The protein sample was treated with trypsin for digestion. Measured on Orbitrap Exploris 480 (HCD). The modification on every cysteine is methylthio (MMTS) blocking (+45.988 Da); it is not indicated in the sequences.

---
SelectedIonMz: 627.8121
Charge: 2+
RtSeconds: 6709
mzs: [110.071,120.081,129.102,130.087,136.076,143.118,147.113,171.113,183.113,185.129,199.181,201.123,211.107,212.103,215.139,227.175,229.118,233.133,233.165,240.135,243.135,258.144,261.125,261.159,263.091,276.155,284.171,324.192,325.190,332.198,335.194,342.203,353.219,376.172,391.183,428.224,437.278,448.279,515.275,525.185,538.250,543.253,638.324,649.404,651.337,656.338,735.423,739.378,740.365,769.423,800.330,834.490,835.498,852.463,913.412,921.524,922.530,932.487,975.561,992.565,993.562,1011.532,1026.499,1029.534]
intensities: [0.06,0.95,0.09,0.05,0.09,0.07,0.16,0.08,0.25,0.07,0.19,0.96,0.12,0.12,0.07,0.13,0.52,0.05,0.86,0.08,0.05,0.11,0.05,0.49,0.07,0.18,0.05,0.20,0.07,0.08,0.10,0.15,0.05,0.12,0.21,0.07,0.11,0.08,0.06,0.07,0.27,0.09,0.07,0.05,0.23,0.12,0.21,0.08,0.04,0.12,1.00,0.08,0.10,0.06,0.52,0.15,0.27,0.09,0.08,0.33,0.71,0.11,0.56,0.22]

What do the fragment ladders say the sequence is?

The precursor at m/z 627.8121, charge 2+, has a neutral mass of 1253.610 Da.

y series, C-terminal residue first, counted from water plus a proton (19.018):
y1 147.113: +128.095 = K
y2 276.155: +129.042 = E
y3 391.183: +115.028 = D
y4 538.250: +147.067 = F
y5 651.337: +113.087 = L/I
y6 800.330: +148.993 = C(+45.99)
y7 913.412: +113.082 = L/I
y8 1026.499: +113.087 = L/I
Gap from the last y ion to MH+: 228.12 = a gap consistent with D + L/I, or E + V

Start at 1.007 (a proton) and follow the b series from the N-terminus:
b2 229.118: +228.111 = a gap consistent with D + L/I, or E + V, or M + P
b3 342.203: +113.085 = L/I

Together the steps give {228.111}LLCLFDEK, with each open stretch written as its mass. L is written for L/I.

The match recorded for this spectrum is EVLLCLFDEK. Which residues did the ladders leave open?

The gap of 228.111 is EV, calculated 228.111.
Its calculated mass is 1253.604 Da, and the precursor gives 1253.610.

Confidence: high, 99%
Fragment annotation: y1 (147.11), y2 (276.16), y3 (391.18), y4 (538.25), y5 (651.34), y6 (800.33), y7 (913.41), y8 (1026.50), b2 (229.12), b3 (342.20), y1-H2O (129.10), y1-NH3 (130.09), y2-H2O (258.14), b2-H2O (211.11), b3-H2O (324.19), b4-H2O (437.28), a2 (201.12), internal-LL-CO (199.18), internal-LL (227.18), internal-LC (263.09), internal-LLC (376.17), internal-CLFD (525.19), imm F (120.08)
Likely interfering peptide: FLASVSTVLTSK [z=2] - b2 (261.16), b3 (332.20), y3 (335.19), y4 (448.28), y7 (735.42), y8 (834.49), y9 (921.52), y10 (992.57)